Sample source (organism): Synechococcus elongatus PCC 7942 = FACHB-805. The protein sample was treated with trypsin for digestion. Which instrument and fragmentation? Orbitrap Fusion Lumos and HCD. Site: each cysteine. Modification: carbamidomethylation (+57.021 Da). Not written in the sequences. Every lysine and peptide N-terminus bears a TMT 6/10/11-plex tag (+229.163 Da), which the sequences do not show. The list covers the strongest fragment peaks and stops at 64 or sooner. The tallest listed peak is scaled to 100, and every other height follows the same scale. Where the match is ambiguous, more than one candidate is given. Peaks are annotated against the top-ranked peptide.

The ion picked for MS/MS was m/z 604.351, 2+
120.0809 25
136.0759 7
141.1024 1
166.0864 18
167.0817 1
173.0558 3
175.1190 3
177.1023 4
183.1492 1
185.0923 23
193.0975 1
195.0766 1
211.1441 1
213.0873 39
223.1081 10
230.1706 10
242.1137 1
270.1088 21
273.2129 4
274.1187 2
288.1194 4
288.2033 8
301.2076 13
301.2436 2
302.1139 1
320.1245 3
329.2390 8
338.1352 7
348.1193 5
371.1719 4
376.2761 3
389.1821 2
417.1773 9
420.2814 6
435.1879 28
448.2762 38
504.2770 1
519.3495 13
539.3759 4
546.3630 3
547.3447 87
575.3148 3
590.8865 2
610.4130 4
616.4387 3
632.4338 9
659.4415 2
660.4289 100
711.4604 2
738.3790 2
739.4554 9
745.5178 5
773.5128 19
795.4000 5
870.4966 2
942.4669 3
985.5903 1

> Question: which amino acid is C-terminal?
Phenylalanine, written F.

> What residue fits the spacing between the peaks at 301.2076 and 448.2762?
The difference is 147.0686, which corresponds to phenylalanine (F), residue mass 147.0684.

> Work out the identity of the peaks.
- 166.0864: y1
- 223.1081: y2
- 338.1352: y3
- 435.1879: y4
- 301.2076: b1
- 448.2762: b2
- 547.3447: b3
- 660.4289: b4
- 773.5128: b5
- 985.5903: b7
- 320.1245: y3-H2O
- 417.1773: y4-H2O
- 273.2129: a1
- 420.2814: a2
- 519.3495: a3
- 632.4338: a4
- 745.5178: a5
- 173.0558: DG internal
- 183.1492: IP-CO internal
- 185.0923: PD-CO internal
- 211.1441: IP internal
- 213.0873: PD internal
- 270.1088: PDG internal
- 120.0809: immonium F
- 230.1706: tag ion

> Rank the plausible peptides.
AFVLIPDGF
Chance of being right: 99%

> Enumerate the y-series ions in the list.
y1, y2, y3 and y4.